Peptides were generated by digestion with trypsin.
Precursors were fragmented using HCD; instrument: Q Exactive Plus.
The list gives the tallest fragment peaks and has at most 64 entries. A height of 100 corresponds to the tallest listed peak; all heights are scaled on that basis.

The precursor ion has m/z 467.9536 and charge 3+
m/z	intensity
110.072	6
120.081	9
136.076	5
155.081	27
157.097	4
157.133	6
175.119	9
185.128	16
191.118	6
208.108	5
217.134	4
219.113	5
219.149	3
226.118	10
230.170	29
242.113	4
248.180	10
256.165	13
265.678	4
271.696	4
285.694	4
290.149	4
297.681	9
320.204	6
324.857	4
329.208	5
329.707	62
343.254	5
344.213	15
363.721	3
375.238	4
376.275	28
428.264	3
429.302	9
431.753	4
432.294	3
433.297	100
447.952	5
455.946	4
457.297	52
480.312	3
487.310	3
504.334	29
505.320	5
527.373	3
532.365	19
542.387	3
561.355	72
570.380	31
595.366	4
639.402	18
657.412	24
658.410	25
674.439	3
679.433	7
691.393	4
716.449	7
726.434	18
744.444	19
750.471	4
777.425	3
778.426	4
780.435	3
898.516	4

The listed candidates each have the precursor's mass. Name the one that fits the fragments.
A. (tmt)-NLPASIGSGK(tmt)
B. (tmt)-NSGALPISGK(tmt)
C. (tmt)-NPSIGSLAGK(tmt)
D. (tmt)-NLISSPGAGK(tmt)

Option D: (tmt)-NLISSPGAGK(tmt). How many b and y ions match? 4 for A, 3 for B, 5 for C and 12 for D.

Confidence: 99%
Fragment assignments:
433.297	y2
561.355	y4
329.707	y5++
457.297	b2
570.380	b3
504.334	y3
230.170	cleaved tag
376.275	y1
155.081	internal-PG
658.410	y5
657.412	b4
744.444	b5
639.402	b4-H2O
726.434	b5-H2O
344.213	b1
226.118	internal-PGA
429.302	a2
716.449	a5
242.113	internal-SPG
898.516	b7
542.387	a3
487.310	y3-NH3